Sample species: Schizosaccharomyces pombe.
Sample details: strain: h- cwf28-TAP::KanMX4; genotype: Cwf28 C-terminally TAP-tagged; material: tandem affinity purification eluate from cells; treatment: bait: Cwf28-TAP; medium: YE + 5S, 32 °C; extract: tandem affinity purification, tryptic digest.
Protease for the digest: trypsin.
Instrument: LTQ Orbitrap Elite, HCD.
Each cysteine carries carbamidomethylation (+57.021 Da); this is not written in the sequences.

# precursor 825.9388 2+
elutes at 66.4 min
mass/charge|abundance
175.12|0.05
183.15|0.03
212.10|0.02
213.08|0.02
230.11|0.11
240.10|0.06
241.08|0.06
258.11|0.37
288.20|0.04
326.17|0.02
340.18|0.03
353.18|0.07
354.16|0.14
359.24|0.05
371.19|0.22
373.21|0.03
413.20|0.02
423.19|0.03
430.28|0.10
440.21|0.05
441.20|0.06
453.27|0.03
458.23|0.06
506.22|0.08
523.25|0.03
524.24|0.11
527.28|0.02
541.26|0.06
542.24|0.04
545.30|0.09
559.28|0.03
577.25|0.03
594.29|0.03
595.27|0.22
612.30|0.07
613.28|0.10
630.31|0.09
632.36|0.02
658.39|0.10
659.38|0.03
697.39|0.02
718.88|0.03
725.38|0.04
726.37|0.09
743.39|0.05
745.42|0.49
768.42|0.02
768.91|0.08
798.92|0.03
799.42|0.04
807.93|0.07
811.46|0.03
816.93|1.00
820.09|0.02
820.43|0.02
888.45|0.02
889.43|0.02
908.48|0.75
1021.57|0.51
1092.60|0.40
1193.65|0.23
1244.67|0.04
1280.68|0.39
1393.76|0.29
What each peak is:
mz,ion
816.93,parent-H2O 2+
908.48,y8
1021.57,y9
745.42,y7
1092.60,y10
1280.68,y12
258.11,b2
1393.76,y13
1193.65,y11
371.19,b3
354.16,b3-NH3
230.11,a2
658.39,y6
613.28,b6-NH3
430.28,y4
726.37,b7-NH3
630.31,b6
545.30,y5
612.30,b6-H2O
353.18,b3-H2O
240.10,b2-H2O
241.08,b2-NH3
441.20,b4-NH3
541.26,b5-H2O
458.23,b4
440.21,b4-H2O
743.39,b7
175.12,y1
359.24,y3
725.38,b7-H2O
288.20,y2
542.24,b5-NH3
373.21,y7 2+
559.28,b5
888.45,b8-H2O
889.43,b8-NH3
697.39,y13 2+
Match: QELSTALYSLDAALR
Conf.: near certain
Mods: none | Molecular formula: C72H119N19O25 | Explained intensity: 85% | Cleavages seen: 13 of 14 | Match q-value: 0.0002 | Organism: Schizosaccharomyces pombe | Measured neutral mass: 1649.863 Da | Order not shown by the fragments: Q1-E2